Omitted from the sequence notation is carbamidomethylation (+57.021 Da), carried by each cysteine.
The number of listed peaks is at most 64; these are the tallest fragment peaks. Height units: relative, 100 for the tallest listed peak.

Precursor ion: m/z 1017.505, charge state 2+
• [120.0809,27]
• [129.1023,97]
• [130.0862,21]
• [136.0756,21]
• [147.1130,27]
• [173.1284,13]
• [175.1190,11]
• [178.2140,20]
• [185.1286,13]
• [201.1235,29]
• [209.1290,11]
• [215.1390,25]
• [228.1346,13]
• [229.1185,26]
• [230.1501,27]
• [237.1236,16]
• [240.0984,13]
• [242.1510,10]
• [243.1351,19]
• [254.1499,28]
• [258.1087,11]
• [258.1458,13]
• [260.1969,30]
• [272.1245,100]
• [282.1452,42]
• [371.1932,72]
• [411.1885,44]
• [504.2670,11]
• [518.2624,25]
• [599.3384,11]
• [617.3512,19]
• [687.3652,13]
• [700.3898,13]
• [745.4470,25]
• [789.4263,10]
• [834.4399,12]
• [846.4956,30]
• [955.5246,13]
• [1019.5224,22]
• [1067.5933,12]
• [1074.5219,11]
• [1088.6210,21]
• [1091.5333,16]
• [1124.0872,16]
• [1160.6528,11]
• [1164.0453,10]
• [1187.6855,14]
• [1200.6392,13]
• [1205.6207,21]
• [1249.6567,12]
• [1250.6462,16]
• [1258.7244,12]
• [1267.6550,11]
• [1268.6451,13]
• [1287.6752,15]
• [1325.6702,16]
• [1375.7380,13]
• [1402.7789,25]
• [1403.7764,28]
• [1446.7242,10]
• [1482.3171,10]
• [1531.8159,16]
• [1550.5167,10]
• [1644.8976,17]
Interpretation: T[+79.9663]KLEGS[+79.9663]AVEITKLDEIK, very high
Modifications: phosphorylation on T1 and phosphorylation on S6
Formula: C82H146N20O35P2
Neutral mass: 2032.995 Da
Stretches of unproven order: T1-S6, E9-I10, D14-E15
Assigned peaks:
• [120.0809,27] none
• [129.1023,97] y1-H2O
• [130.0862,21] y1-NH3
• [136.0756,21] none
• [147.1130,27] y1
• [173.1284,13] none
• [175.1190,11] none
• [178.2140,20] none
• [185.1286,13] none
• [201.1235,29] none
• [209.1290,11] none
• [215.1390,25] none
• [228.1346,13] none
• [229.1185,26] none
• [230.1501,27] none
• [237.1236,16] none
• [240.0984,13] none
• [242.1510,10] none
• [243.1351,19] none
• [254.1499,28] none
• [258.1087,11] none
• [258.1458,13] none
• [260.1969,30] y2
• [272.1245,100] none
• [282.1452,42] none
• [371.1932,72] none
• [411.1885,44] none
• [504.2670,11] y4
• [518.2624,25] none
• [599.3384,11] y5-H2O
• [617.3512,19] y5
• [687.3652,13] none
• [700.3898,13] none
• [745.4470,25] y6
• [789.4263,10] none
• [834.4399,12] none
• [846.4956,30] y7
• [955.5246,13] none
• [1019.5224,22] none
• [1067.5933,12] none
• [1074.5219,11] none
• [1088.6210,21] y9
• [1091.5333,16] none
• [1124.0872,16] none
• [1160.6528,11] none
• [1164.0453,10] none
• [1187.6855,14] y10
• [1200.6392,13] none
• [1205.6207,21] none
• [1249.6567,12] none
• [1250.6462,16] none
• [1258.7244,12] y11
• [1267.6550,11] none
• [1268.6451,13] none
• [1287.6752,15] none
• [1325.6702,16] none
• [1375.7380,13] none
• [1402.7789,25] none
• [1403.7764,28] none
• [1446.7242,10] none
• [1482.3171,10] none
• [1531.8159,16] none
• [1550.5167,10] none
• [1644.8976,17] none

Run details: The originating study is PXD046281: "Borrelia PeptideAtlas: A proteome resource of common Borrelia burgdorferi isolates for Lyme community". Organism of origin: Borreliella burgdorferi.